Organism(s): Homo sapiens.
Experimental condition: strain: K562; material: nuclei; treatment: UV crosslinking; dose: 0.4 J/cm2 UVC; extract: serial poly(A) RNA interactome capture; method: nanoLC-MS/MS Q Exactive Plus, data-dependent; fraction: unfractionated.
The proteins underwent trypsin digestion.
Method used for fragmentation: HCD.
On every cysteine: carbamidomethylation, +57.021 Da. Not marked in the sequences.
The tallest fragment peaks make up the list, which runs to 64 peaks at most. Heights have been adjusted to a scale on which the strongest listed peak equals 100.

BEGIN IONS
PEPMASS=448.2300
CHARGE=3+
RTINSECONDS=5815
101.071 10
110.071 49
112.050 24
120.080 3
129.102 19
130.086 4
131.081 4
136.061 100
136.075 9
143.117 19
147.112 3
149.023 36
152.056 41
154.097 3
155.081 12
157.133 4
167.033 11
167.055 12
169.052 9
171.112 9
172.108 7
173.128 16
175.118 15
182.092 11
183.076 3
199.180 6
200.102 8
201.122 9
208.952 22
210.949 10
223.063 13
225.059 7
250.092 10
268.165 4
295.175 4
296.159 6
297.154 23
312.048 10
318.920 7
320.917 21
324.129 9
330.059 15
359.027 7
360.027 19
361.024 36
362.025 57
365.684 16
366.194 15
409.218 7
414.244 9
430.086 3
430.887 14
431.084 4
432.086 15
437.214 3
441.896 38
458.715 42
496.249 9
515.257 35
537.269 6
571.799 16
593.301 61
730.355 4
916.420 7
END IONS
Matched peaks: 175.118 [y1+ +R]; 409.218 [y3+ +SF]; 496.249 [y4+ +S]; 593.301 [y5+ +P]; 297.154 [y5++]; 730.355 [y6+ +H]; 365.684 [y6++]; 916.420 [y8+ +GE]; 458.715 [y8++]; 515.257 [y9++ +L]; 571.799 [y10++ +I]; 200.102 [b2+ +QA]; 182.092 [b2-H2O+]; 183.076 [b2-NH3+]; 295.175 [b3-H2O+]; 296.159 [b3-NH3+]; 366.194 [b7-H2O++]; 101.071 [a1+]; 172.108 [a2+]; 441.896 [prec-H2O+++]; 324.129 [internal-GEH]; 437.214 [internal-LGEH]; 110.071 [H immonium]; 120.080 [F immonium]
Possible identities:
1. QAILGEHPSSFR as its M+1 isotope (probable)
Intensity explained: 39%
From protein: Heterogeneous nuclear ribonucleoprotein L-like (HNRNPLL, Q8WVV9)
Protein positions: 276-287
Organism: Homo sapiens
Observed mass: 1341.668 Da (M+1 peak)